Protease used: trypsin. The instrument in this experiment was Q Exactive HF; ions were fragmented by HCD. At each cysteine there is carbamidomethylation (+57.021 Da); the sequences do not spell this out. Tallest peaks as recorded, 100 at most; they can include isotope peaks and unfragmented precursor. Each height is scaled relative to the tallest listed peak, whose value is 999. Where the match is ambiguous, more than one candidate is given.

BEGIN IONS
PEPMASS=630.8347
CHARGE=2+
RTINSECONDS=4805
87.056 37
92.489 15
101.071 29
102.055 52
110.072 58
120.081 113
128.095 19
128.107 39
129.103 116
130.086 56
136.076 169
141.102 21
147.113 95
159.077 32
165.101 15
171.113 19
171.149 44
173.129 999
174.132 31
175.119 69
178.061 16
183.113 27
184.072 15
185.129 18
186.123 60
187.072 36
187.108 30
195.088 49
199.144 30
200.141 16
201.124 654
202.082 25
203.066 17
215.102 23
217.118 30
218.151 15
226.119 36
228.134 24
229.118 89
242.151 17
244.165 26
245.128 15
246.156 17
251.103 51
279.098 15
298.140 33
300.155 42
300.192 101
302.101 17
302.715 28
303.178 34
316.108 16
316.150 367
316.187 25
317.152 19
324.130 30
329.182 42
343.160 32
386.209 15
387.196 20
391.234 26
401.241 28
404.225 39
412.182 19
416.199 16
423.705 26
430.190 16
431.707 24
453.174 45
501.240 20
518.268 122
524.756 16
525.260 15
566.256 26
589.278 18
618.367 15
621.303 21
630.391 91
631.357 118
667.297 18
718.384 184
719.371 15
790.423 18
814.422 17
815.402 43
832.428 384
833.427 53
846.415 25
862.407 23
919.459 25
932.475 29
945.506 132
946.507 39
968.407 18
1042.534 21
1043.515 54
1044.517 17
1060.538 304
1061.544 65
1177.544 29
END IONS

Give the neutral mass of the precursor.
1259.655 Da. Working: subtract the proton mass 1.00728 from the m/z, then multiply by 2.

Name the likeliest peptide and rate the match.
SIDINSLNTGAR
Certainty: 99%

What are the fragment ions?
175.119 → y1
246.156 → y2
303.178 → y3
404.225 → y4
518.268 → y5
718.384 → y7
832.428 → y8
945.506 → y9
1060.538 → y10
201.124 → b2
316.150 → b3
387.196 → y4-NH3
501.240 → y5-NH3
814.422 → y8-H2O
815.402 → y8-NH3
1042.534 → y10-H2O
1043.515 → y10-NH3
183.113 → b2-H2O
298.140 → b3-H2O
173.129 → a2
159.077 → int. TG
184.072 → int. NS-H2O
200.141 → int. IN-CO
202.082 → int. NS
228.134 → int. IN
229.118 → int. ID
329.182 → int. LNT
343.160 → int. DIN
430.190 → int. DINS
87.056 → N immonium
174.132 → a2 isotope
317.152 → b3 isotope
833.427 → y8 isotope
946.507 → y9 isotope
1044.517 → y10-NH3 isotope
1061.544 → y10 isotope
Apparently also in the isolation window: GHEELTGEDYNVEEEGDRAPFK [z=4] - y1 147.113, b2 195.088, b3 324.130, y3 391.234, b4 453.174, b5 566.256, y7 790.423, y8 919.459, y10 1177.544